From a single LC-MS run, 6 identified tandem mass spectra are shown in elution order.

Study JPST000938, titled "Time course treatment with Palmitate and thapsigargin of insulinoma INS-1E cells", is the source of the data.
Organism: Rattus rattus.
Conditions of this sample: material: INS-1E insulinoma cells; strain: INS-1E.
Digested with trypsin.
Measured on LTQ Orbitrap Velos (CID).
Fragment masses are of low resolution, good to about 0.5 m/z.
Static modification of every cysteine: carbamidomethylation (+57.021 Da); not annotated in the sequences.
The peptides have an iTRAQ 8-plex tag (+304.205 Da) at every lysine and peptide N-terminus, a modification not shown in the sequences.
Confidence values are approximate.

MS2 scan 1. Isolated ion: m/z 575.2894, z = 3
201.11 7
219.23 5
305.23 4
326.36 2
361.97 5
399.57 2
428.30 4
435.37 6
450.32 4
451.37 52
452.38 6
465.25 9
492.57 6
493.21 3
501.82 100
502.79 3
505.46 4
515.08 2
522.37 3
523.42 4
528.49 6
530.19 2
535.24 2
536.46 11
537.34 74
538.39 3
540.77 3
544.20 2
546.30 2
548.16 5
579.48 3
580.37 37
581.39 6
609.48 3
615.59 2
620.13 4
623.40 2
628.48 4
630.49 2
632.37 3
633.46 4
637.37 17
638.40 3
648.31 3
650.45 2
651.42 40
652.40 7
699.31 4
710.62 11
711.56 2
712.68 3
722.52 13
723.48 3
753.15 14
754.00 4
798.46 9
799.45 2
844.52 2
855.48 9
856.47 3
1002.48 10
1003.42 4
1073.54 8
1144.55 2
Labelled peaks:
b5²⁺	428.30
y5²⁺	435.37
y1	451.37
y1+i	452.38
b1	465.25
b6²⁺	501.82
b2	536.46
y7²⁺ or b7²⁺	537.34
y2	580.37
y2+i	581.39
a3	623.40
y9²⁺	630.49
b9²⁺	637.37
y3	651.42
y3+i	652.40
y4	722.52
y4+i	723.48
b4	798.46
b4+i	799.45
b5	855.48
b5+i	856.47
b6	1002.48
b6+i	1003.42
b7 or y7	1073.54
b8	1144.55
Interpretation: CADFGM[+15.9949]AAEK
How sure: 0.99

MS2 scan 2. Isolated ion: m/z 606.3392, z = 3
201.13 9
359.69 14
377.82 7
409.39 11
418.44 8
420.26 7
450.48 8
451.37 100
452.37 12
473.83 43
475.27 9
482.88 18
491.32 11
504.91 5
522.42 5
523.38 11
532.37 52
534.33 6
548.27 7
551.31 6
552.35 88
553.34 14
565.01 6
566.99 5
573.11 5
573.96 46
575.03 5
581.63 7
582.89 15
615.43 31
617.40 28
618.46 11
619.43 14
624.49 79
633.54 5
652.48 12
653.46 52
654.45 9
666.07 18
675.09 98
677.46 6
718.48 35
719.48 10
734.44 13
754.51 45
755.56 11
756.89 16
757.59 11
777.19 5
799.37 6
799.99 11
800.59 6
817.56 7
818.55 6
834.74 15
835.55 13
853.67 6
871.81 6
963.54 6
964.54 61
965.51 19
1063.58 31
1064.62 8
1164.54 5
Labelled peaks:
y4²⁺	377.82
b5-H2O²⁺	409.39
b5²⁺ or y5-H2O²⁺	418.44
y1	451.37
y1+i	452.37
b6-H2O²⁺	473.83
b6²⁺ or y6-H2O²⁺	482.88
b7-H2O²⁺	523.38
b7²⁺	532.37
y2	552.35
y2+i	553.34
b8-H2O²⁺	573.96
b8²⁺	582.89
b3	619.43
b9-H2O²⁺	624.49
b9²⁺	633.54
y3	653.46
y3+i	654.45
b10-H2O²⁺	675.09
b4	734.44
y4	754.51
y4+i	755.56
b5-H2O	817.56
y5	853.67
b6	964.54
b6+i	965.51
b7	1063.58
b7+i	1064.62
b8	1164.54
Interpretation: SNLDTEVTTTK
How sure: 0.99

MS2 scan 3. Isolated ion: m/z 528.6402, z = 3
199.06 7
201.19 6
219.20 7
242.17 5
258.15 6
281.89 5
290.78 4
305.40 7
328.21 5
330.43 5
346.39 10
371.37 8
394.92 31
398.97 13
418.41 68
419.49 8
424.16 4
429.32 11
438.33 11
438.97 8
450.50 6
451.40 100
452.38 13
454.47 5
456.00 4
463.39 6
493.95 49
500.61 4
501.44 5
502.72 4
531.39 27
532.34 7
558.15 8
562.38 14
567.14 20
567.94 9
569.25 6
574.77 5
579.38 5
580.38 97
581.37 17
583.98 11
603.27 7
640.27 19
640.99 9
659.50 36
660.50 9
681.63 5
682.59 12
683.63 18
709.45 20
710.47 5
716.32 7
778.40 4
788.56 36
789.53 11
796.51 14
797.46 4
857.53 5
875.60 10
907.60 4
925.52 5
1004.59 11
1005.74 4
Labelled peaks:
y2²⁺	290.78
b4²⁺	394.92
y4²⁺	398.97
b1	418.41
b1+i	419.49
b5-H2O²⁺	429.32
b5²⁺	438.33
y1	451.40
y1+i	452.38
y5²⁺	463.39
b6-H2O²⁺	493.95
b2	531.39
b2+i	532.34
y2-H2O	562.38
y2	580.38
y2+i	581.37
y7²⁺	583.98
b3	659.50
b3+i	660.50
y3	709.45
y3+i	710.47
b4	788.56
b4+i	789.53
y4	796.51
y4+i	797.46
b5-H2O	857.53
b5	875.60
y5	925.52
b6	1004.59
b6+i	1005.74
Interpretation: ILQESEEK
How sure: 0.99

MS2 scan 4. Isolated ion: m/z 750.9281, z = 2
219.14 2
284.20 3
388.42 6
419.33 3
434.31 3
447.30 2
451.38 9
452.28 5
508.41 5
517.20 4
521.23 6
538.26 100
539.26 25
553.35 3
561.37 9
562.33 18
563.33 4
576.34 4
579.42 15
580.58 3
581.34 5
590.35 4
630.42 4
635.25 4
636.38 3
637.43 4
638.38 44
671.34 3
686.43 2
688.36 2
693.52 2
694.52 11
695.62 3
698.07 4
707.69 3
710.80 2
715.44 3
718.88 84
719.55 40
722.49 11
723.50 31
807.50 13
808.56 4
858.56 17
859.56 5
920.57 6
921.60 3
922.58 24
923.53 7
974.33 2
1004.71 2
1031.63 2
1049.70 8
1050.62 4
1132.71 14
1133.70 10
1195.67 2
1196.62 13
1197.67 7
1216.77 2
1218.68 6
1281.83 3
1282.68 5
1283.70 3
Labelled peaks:
y1-NH3	434.31
y1	451.38
a2	553.35
y2-H2O	561.37
y2-NH3	562.33
y2	579.42
y2+i	580.58
b2	581.34
y3 or b3	694.52
y4 or b4	807.50
y5	920.57
y5+i	921.60
b5	922.58
b5+i	923.53
y6-H2O	1031.63
y6	1049.70
b6	1050.62
Interpretation: M[+15.9949]ELLDQK
How sure: 0.99

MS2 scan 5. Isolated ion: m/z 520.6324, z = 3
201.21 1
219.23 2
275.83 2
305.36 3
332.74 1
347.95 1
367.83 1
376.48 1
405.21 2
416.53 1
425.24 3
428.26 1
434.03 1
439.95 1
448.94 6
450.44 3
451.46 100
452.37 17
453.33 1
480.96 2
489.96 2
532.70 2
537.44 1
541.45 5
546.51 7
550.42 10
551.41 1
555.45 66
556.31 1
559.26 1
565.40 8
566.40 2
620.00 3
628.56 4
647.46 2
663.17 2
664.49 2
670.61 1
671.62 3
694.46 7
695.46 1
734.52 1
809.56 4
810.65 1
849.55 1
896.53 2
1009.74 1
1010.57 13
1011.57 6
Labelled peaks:
y2²⁺	275.83
b5²⁺	448.94
y1	451.46
y2	550.42
y2+i	551.41
b2	565.40
b2+i	566.40
y3-NH3	647.46
y3	664.49
b3	694.46
b3+i	695.46
b4	809.56
b4+i	810.65
b5	896.53
b6	1010.57
b6+i	1011.57
Interpretation: FLEDSNVK
How sure: 0.99

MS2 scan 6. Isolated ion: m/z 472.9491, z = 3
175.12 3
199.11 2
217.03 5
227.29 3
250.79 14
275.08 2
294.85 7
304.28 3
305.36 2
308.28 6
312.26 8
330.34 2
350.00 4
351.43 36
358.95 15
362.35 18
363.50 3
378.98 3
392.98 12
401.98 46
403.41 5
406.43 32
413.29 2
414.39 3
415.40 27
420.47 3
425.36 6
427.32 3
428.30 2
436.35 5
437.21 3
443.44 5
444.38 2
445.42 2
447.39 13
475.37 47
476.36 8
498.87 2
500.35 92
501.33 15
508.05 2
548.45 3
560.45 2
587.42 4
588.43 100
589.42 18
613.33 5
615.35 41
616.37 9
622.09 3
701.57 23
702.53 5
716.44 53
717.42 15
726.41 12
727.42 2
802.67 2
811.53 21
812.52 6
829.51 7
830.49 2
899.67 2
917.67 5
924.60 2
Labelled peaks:
y1	175.12
y4²⁺	250.79
y2	304.28
y5²⁺	308.28
b4²⁺	351.43
y6²⁺	358.95
b1	362.35
b1+i	363.50
b5-H2O²⁺	392.98
b5²⁺	401.98
y3	403.41
y7-H2O²⁺	406.43
y7²⁺	415.40
a2	447.39
b2	475.37
b2+i	476.36
y4	500.35
y4+i	501.33
b7²⁺	508.05
b8-H2O²⁺	548.45
a3	560.45
b3	588.43
b3+i	589.42
y5	615.35
y5+i	616.37
b9²⁺	622.09
b4	701.57
b4+i	702.53
y6	716.44
y6+i	717.42
b5	802.67
y7-H2O	811.53
y7	829.51
y7+i	830.49
b6	917.67
y8-H2O	924.60
Interpretation: GLLLTDPVER
How sure: 0.99